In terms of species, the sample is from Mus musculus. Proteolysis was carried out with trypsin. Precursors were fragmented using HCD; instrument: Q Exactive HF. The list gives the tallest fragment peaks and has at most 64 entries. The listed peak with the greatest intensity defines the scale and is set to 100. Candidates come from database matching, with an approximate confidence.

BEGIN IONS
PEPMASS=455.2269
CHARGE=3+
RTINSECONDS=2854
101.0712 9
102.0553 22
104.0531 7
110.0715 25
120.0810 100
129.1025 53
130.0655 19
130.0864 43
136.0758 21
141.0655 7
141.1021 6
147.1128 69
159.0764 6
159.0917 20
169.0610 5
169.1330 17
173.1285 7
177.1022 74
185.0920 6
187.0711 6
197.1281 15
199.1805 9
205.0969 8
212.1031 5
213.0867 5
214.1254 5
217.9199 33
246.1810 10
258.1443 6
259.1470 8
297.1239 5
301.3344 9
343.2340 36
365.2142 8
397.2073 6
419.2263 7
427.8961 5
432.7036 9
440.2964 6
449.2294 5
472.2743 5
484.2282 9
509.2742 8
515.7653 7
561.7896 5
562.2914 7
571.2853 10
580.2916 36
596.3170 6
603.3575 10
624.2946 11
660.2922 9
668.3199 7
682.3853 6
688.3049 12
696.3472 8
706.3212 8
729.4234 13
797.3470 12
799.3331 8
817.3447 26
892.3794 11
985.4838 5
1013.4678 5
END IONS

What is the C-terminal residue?
K (lysine).

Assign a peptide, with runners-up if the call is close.
GFERESWEPVK (secure, 99%)

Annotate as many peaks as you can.
147.1128 is y1; 246.1810 is y2; 343.2340 is y3; 472.2743 is y4; 515.7653 is y8²⁺; 580.2916 is y9²⁺; 205.0969 is b2; 706.3212 is b6; 129.1025 is y1-H2O; 130.0864 is y1-NH3; 571.2853 is y9-H2O²⁺; 688.3049 is b6-H2O; 177.1022 is a2; 449.2294 is p-H2O³⁺; 169.1330 is internal PV-CO; 197.1281 is internal PV; 102.0553 is E immonium; 120.0810 is F immonium; 159.0917 is W immonium

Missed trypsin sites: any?
Missed after R4; count 1.

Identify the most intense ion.
mz=120.0810; ion=F immonium; description=the immonium ion of phenylalanine